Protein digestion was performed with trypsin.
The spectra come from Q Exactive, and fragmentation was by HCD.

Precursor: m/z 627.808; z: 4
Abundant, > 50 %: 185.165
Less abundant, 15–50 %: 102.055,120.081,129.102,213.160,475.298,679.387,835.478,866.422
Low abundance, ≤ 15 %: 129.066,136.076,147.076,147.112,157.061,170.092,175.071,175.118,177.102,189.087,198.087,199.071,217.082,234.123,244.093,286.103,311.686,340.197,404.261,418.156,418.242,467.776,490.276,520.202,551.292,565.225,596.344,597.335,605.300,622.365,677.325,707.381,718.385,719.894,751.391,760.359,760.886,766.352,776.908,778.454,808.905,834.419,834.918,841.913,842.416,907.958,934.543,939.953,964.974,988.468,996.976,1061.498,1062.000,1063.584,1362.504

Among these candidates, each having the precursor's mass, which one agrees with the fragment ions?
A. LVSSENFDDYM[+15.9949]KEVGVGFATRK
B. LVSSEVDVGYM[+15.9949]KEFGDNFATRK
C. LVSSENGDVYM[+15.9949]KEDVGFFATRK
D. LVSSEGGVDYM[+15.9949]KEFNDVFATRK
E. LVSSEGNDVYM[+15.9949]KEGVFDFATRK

Choice A (LVSSENFDDYM[+15.9949]KEVGVGFATRK). Matching the b and y ions to the spectrum gives 21 for A, 8 for B, 9 for C, 10 for D and 8 for E.

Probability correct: 99%
Peak identities: 147.112 y1; 404.261 y3; 475.298 y4; 622.365 y5; 311.686 y5++; 679.387 y6; 340.197 y6++; 778.454 y7; 835.478 y8; 418.242 y8++; 934.543 y9; 467.776 y9++; 1063.584 y10; 596.344 y11++; 751.391 y13++; 808.905 y14++; 866.422 y15++; 939.953 y16++; 996.976 y17++; 1061.498 y18++; 213.160 b2; 129.102 y1-H2O; 776.908 y14-CH4SO++; 834.419 y15-CH4SO++; 907.958 y16-CH4SO++; 964.974 y17-CH4SO++; 988.468 y17-NH3++; 185.165 a2; 147.076 int. SS-CO; 157.061 int. SS-H2O; 175.071 int. SS; 189.087 int. SE-CO; 199.071 int. SE-H2O; 217.082 int. SE; 244.093 int. EN; 418.156 int. SSEN; 102.055 Imm-E; 120.081 Imm-F; 136.076 Imm-Y; 834.918 y15-CH4SO++ iso1; 1062.000 y18++ iso1
Apparently also in the isolation window: RLDEYTQEEIDAFPR (3+), giving 175.118 y1; 490.276 y4; 605.300 y5; 677.325 b5; 718.385 y6